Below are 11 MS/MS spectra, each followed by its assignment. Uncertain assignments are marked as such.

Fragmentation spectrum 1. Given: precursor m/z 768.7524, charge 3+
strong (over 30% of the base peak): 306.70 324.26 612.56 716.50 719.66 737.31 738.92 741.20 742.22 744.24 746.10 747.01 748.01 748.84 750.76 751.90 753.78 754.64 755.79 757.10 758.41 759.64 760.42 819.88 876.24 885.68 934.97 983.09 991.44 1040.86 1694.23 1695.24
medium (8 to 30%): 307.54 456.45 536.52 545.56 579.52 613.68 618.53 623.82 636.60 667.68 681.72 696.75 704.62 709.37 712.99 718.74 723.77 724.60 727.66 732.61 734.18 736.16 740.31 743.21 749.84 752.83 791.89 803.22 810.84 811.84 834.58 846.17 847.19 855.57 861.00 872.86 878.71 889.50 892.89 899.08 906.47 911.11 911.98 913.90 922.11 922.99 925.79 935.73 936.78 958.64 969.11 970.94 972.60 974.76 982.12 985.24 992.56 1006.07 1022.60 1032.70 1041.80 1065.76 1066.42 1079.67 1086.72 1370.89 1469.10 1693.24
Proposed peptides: {"SHVIVMGATNRPNSIDPALRR": "near certain, 99%"}
Modified residues: none
Calculated monoisotopic mass: 2303.2281 Da
Measured neutral mass: 2303.235 Da
Ions assigned: {"y5^2+": 306.70, "b3": 324.26, "y5": 612.56, "y5 isotope": 613.68, "y6-18": 709.37, "y6": 727.66, "y15^2+": 819.88, "b16^2+": 847.19, "b18-18^2+": 922.11, "y17^2+": 934.97, "y18^2+": 991.44, "y19^2+": 1040.86, "b20^2+": 1065.76}

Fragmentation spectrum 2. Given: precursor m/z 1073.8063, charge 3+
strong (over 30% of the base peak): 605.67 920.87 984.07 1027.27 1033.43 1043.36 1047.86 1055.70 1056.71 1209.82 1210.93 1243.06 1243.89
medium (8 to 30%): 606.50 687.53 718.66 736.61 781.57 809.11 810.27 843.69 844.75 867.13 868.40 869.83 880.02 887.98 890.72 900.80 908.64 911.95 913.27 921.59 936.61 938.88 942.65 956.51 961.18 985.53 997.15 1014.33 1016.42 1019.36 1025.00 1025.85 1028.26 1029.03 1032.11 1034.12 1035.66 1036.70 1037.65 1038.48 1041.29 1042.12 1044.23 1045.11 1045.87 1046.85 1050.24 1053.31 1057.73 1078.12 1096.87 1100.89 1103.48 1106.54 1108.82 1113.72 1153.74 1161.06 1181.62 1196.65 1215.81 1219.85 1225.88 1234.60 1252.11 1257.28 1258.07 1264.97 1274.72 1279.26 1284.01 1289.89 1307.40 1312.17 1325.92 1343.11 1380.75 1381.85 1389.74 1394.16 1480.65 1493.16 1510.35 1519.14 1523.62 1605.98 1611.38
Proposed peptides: {"MYQGAGGAPGDM[+15.9949]PMPGAGAGGYPGAGGGGAGAGAGAGPK": "toss-up, 50%", "MYQGAGGAPGDMPM[+15.9949]PGAGAGGYPGAGGGGAGAGAGAGPK": "long shot, 25%", "M[+15.9949]YQGAGGAPGDMPMPGAGAGGYPGAGGGGAGAGAGAGPK": "long shot, 10%"}
Source protein: Uncharacterized protein (SELMODRAFT_187834, D8RBE2)
Residues: 614-652
Taxon: Selaginella moellendorffii
Measured neutral mass: 3218.397 Da
Ions assigned for the first candidate: {"y17^2+": 605.67, "b8": 736.61, "y23^2+": 843.69, "y25^2+": 920.87, "y15": 1055.70, "y15 isotope": 1056.71, "y17": 1209.82, "y17 isotope": 1210.93, "b14": 1380.75, "b14 isotope": 1381.85}

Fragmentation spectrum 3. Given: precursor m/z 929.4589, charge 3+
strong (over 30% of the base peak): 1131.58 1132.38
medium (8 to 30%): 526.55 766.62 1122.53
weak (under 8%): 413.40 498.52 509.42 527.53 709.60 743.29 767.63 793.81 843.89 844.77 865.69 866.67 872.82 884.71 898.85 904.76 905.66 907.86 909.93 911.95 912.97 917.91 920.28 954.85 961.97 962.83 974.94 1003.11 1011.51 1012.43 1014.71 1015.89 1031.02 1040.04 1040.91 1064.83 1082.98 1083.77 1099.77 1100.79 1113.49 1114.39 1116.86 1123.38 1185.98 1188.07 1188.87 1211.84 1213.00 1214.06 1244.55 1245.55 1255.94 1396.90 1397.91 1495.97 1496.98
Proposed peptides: {"GLELIPSENFTSTSVM[+15.9949]QAVGSIM[+15.9949]TNK": "near certain, 99%"}
Modified residues: oxidation on M16 and oxidation on M23
Calculated monoisotopic mass: 2785.3514 Da
Measured neutral mass: 2785.355 Da
Ions assigned: {"b4": 413.40, "a5": 498.52, "b5": 526.55, "b5 isotope": 527.53, "y6": 709.60, "y7": 766.62, "y7 isotope": 767.63, "y8": 865.69, "y8 isotope": 866.67}

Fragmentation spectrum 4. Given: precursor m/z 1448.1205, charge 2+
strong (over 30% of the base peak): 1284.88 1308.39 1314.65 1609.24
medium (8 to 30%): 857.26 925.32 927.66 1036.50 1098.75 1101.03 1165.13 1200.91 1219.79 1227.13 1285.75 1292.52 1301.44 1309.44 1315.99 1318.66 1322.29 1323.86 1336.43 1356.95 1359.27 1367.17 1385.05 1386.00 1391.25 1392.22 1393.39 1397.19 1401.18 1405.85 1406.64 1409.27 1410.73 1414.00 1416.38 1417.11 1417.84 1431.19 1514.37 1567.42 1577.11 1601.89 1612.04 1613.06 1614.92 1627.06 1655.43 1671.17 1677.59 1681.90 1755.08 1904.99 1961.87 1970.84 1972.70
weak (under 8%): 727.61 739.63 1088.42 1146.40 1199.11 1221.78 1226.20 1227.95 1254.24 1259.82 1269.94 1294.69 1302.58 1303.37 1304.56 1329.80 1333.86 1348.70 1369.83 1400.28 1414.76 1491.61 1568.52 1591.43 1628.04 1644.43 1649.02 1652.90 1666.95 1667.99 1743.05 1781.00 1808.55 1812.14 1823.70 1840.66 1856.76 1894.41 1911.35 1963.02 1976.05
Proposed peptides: {"FFYGPDTYYDNEVSVLEM[+15.9949]DGQFDK": "very likely, 90%"}
Modified residues: oxidation on M18
Calculated monoisotopic mass: 2894.2269 Da
Source protein: Phosphoribulokinase (SELMODRAFT_182694, D8SU48)
Residues: 336-359
Taxon: Selaginella moellendorffii
Measured neutral mass: 2894.226 Da
Ions assigned: {"b6": 727.61, "y9": 1098.75, "y21^2+": 1219.79, "y11": 1284.88, "y11 isotope": 1285.75, "y22^2+": 1301.44, "b13": 1612.04, "b13 isotope": 1613.06, "y14": 1627.06, "y14 isotope": 1628.04, "b14-17": 1681.90, "b15-17": 1781.00, "y16": 1904.99}

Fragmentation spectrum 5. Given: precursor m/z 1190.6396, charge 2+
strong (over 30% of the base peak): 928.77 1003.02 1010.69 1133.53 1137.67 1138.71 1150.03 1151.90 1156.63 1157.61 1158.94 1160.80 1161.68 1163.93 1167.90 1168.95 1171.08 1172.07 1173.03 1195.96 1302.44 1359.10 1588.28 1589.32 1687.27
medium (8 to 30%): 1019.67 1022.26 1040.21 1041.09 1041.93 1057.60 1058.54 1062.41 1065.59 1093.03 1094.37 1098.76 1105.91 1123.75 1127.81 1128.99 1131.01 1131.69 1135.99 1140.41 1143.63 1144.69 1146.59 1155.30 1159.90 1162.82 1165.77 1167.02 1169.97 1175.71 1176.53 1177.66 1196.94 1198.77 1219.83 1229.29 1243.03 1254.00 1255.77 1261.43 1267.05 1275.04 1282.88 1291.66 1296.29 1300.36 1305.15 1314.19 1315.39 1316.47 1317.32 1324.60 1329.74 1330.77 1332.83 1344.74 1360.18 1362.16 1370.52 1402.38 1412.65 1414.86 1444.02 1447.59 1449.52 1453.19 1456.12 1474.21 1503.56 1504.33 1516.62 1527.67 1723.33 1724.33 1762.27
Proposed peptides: {"AVATFGFVNDYPGLNTLGLAIAR": "near certain, 99%"}
Modified residues: none
Calculated monoisotopic mass: 2379.2587 Da
Source protein: Cupin type-1 domain-containing protein (SELMODRAFT_446428, D8SRA4)
Residues: 74-96
Taxon: Selaginella moellendorffii
Measured neutral mass: 2379.265 Da
Ions assigned: {"y9": 928.77, "y10": 1041.93, "y11": 1098.76, "y12": 1195.96, "y12 isotope": 1196.94, "b12": 1282.88, "y13": 1359.10, "y13 isotope": 1360.18, "y14": 1474.21, "y15": 1588.28, "y15 isotope": 1589.32, "y16": 1687.27}

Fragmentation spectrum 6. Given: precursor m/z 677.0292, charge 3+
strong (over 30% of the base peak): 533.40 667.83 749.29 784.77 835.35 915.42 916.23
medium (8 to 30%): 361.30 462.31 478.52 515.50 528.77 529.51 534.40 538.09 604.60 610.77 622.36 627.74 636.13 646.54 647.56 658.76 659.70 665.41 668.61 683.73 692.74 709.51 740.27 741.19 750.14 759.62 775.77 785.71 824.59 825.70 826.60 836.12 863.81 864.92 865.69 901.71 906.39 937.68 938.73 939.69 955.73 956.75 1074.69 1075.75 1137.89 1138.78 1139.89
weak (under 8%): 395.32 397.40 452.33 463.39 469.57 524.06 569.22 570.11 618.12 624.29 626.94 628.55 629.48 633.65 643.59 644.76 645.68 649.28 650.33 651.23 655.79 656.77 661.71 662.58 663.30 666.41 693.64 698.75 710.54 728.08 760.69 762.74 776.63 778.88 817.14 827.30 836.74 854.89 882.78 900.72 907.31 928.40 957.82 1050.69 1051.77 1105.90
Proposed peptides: {"SITGFQTHTTPVLLATGER": "near certain, 99%"}
Modified residues: none
Calculated monoisotopic mass: 2028.0640 Da
Measured neutral mass: 2028.066 Da
Ions assigned: {"y3": 361.30, "y4": 462.31, "y4 isotope": 463.39, "y9^2+ or b9-18^2+": 478.52, "y5": 533.40, "y5 isotope": 534.40, "b10^2+": 538.09, "b12^2+": 636.13, "y6": 646.54, "y6 isotope": 647.56, "b13^2+": 692.74, "b14^2+": 749.29, "y7": 759.62, "y7 isotope": 760.69, "b15^2+": 784.77, "b16^2+": 835.35, "b17^2+": 863.81, "y17^2+": 915.42, "y9": 955.73, "y9 isotope": 956.75, "b10": 1074.69, "b10 isotope": 1075.75}

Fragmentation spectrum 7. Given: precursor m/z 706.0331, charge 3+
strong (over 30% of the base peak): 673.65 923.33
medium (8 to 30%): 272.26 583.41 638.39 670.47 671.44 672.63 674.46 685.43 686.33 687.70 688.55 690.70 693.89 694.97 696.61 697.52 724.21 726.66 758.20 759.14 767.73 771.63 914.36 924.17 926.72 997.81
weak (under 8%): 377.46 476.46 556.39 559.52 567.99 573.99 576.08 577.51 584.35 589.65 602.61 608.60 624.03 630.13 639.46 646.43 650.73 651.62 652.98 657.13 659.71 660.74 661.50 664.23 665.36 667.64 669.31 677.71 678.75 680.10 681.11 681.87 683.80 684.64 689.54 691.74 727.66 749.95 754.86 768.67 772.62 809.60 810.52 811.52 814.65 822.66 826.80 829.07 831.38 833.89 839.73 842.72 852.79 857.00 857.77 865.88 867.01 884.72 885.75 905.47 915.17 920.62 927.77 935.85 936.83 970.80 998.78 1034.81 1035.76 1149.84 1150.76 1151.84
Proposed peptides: {"IAGRPLYLDM[+15.9949]QATSPVDPR": "near certain, 99%"}
Modified residues: oxidation on M10
Calculated monoisotopic mass: 2115.0783 Da
Source protein: cysteine desulfurase (SELMODRAFT_105841, D8S0K7)
Residues: 6-24
Taxon: Selaginella moellendorffii
Measured neutral mass: 2115.077 Da
Ions assigned: {"y2": 272.26, "y5": 583.41, "y5 isotope": 584.35, "y6": 670.47, "b12^2+ or y12^2+": 673.65, "b13^2+": 724.21, "b14^2+": 767.73, "b7 or y7": 771.63, "b8": 884.72, "b17^2+": 923.33}

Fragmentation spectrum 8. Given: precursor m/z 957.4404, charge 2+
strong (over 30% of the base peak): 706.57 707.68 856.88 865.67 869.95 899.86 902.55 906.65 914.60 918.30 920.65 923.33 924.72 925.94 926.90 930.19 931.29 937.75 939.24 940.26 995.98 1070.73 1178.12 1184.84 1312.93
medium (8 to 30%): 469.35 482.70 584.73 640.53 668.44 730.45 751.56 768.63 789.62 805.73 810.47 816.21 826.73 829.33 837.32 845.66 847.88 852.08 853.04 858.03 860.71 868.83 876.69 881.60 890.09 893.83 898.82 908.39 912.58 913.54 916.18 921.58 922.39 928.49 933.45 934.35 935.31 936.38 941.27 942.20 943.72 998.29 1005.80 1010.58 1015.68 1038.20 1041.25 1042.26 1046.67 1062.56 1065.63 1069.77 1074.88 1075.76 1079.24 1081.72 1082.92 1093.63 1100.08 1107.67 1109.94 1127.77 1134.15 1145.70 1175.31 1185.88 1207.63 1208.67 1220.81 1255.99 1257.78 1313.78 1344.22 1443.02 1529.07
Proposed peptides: {"AIGSGSEGADTSLQESYNK": "near certain, 99%"}
Modified residues: none
Calculated monoisotopic mass: 1912.8650 Da
Measured neutral mass: 1912.866 Da
Ions assigned: {"b9": 730.45, "y17^2+": 865.67, "y7": 881.60, "b11-18": 928.49, "y10": 1184.84, "y10 isotope": 1185.88}

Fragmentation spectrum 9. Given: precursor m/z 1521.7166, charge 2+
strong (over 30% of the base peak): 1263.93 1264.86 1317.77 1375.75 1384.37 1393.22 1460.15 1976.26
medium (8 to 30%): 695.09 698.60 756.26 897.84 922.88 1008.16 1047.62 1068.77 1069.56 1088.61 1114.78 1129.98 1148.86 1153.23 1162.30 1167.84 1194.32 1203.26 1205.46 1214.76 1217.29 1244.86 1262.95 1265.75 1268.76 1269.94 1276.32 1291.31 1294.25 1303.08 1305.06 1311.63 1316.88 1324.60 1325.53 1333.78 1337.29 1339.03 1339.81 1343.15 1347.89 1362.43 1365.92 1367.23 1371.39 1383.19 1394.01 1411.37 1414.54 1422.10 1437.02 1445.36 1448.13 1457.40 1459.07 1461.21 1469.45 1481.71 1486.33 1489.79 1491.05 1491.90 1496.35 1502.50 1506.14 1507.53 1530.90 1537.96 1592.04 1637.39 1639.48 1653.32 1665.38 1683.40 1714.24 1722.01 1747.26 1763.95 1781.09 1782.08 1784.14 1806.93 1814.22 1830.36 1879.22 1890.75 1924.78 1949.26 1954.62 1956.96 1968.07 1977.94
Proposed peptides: {"GPLENLSDHLADPVANNAWAYATNFTPGS": "toss-up, 55%"}
Measured neutral mass: 3041.419 Da
Ions assigned: no assignments

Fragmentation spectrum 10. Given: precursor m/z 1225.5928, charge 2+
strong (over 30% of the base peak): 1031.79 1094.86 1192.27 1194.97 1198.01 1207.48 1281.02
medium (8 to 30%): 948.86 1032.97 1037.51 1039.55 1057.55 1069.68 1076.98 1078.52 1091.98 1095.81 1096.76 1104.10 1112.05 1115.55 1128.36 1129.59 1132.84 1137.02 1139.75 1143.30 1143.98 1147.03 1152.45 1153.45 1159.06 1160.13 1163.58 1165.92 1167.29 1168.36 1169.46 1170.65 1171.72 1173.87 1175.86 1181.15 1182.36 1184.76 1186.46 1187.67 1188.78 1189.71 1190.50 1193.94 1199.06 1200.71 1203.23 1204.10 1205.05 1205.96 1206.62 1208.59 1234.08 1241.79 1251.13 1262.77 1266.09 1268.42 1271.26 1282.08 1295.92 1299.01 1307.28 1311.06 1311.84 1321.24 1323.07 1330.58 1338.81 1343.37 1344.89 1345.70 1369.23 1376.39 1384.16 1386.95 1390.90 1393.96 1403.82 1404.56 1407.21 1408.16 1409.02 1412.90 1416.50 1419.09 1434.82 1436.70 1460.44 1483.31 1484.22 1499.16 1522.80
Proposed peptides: {"TGYTGEDGFEISVPSEHALELAK": "very likely, 90%"}
Modified residues: none
Calculated monoisotopic mass: 2449.1649 Da
Source protein: Aminomethyltransferase (SELMODRAFT_272095, D8T2P9)
Residues: 227-249
Taxon: Selaginella moellendorffii
Measured neutral mass: 2449.171 Da
Ions assigned: {"b10-18": 1039.55, "b10": 1057.55, "y10": 1094.86, "y10 isotope": 1095.81, "b11": 1170.65, "b11 isotope": 1171.72, "y11": 1193.94, "y12": 1281.02, "y12 isotope": 1282.08, "y13": 1393.96}

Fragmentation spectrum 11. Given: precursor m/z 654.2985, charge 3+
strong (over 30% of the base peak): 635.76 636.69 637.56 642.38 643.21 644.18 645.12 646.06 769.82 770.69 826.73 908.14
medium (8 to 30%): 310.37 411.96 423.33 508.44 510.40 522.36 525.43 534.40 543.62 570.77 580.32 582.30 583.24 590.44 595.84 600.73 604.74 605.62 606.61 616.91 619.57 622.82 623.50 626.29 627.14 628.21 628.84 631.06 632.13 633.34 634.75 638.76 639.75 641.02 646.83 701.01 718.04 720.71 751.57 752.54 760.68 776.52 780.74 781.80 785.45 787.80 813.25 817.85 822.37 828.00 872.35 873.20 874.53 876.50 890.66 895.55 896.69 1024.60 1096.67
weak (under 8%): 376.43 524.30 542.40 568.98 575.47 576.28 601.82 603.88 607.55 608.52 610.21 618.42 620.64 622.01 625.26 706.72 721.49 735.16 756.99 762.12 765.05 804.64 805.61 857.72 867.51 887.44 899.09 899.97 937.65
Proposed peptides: {"HLQENEADEDEEVIYK": "near certain, 99%"}
Modified residues: none
Calculated monoisotopic mass: 1959.8698 Da
Measured neutral mass: 1959.874 Da
Ions assigned: {"y2": 310.37, "b6^2+": 376.43, "b7^2+": 411.96, "y3": 423.33, "b4": 508.44, "y4": 522.36, "b12^2+": 720.71, "b6": 751.57, "b13^2+": 769.82, "y6": 780.74, "y6 isotope": 781.80, "b7": 822.37, "b14^2+": 826.73, "y7": 895.55, "b15^2+": 908.14, "b8": 937.65, "y8": 1024.60}

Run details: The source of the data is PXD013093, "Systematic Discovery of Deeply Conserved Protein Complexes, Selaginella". Sample organism: Selaginella moellendorffii. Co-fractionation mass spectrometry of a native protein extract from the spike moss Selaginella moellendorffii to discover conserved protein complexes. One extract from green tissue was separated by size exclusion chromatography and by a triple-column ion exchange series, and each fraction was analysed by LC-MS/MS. Proteins were subjected to digestion with trypsin. MS used: Orbitrap Fusion Lumos. Low-resolution MS/MS; allow 0.5 m/z on fragment masses.